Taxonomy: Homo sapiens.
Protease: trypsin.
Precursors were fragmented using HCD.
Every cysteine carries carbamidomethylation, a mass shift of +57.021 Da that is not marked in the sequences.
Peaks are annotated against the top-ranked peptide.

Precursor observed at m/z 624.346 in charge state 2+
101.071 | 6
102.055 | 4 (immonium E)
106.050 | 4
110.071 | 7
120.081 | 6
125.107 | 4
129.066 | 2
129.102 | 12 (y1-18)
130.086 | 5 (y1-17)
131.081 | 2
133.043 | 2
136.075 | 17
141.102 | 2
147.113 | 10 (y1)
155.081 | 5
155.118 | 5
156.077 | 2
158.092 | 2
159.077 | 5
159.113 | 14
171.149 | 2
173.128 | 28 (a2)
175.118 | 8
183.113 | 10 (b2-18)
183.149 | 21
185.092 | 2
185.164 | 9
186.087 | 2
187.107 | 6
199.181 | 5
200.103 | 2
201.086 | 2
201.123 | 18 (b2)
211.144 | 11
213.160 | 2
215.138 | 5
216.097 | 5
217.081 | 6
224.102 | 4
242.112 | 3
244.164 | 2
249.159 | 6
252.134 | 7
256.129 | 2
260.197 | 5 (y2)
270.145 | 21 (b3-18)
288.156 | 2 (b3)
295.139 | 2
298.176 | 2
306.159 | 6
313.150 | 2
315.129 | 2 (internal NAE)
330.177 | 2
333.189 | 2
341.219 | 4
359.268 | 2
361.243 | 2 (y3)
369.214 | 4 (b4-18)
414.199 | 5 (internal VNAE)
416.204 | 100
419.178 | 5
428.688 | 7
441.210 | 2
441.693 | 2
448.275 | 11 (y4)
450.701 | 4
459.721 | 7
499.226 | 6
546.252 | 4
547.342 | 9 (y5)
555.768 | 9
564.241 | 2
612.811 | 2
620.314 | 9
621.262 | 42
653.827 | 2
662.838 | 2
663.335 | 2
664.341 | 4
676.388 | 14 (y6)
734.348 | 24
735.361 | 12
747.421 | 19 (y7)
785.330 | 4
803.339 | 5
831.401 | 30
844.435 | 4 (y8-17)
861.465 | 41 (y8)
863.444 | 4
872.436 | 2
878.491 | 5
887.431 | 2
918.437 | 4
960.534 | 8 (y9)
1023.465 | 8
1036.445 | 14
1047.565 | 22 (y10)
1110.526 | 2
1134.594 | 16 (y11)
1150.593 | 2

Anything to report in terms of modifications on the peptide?
None to report.

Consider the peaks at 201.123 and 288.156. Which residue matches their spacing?
Difference 87.033, in line with serine (S) (residue mass 87.032).

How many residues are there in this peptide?
Number of residues: 12.

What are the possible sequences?
- LSSVNAEVSTLK (99%)

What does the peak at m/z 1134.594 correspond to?
The peak at m/z 1134.594 comes from y11, that is, the last 11 residues (SSVNAEVSTLK), charge 1+.